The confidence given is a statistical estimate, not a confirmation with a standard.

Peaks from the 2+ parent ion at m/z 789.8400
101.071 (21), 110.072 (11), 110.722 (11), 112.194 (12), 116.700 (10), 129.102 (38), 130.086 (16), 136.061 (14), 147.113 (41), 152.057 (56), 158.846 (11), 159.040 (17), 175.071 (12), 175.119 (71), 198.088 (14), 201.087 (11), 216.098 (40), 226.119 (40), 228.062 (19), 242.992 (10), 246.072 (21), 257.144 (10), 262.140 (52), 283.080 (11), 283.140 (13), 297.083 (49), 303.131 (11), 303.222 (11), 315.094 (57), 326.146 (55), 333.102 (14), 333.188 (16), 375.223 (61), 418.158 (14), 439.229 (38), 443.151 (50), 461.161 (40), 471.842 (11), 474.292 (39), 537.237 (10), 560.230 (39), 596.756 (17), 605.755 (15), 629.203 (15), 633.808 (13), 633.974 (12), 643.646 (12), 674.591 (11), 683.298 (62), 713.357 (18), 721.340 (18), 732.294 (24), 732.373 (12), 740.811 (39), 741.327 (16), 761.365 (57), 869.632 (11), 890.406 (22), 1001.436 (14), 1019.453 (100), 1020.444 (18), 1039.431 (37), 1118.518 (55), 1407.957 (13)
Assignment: (carb)-DSSQVEEGDDVLDK
Probability: 99%
Modified residues: carbamylation on the N-terminus
Calculated monoisotopic mass: 1577.6693 Da
Cleavages seen: 11 of 13
Protein: Ral GTPase-activating protein subunit alpha-2 (RALGAPA2, Q2PPJ7)
Measured neutral mass: 1577.665 Da
Peak assignments: {"y1": 147.113, "y2": 262.140, "y3": 375.223, "y4": 474.292, "y7": 761.365, "y8": 890.406, "y9": 1019.453, "y10": 1118.518, "b1": 159.040, "b2": 246.072, "b3": 333.102, "b4": 461.161, "b5": 560.230, "y1-H2O": 129.102, "y1-NH3": 130.086, "y9-H2O": 1001.436, "b2-H2O": 228.062, "b3-H2O": 315.094, "b4-H2O": 443.151, "int. SS": 175.071, "int. SQ-H2O": 198.088, "int. SQ": 216.098, "int. SSQ": 303.131, "imm(Q)": 101.071}

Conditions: This sample is of Homo sapiens origin. Tissue lysis, tryptic digestion, phosphopeptide enrichment, LC-MS/MS on a Q Exactive. Experimental condition: method: Q Exactive. The proteins were cleaved with trypsin. MS/MS fragmentation: HCD.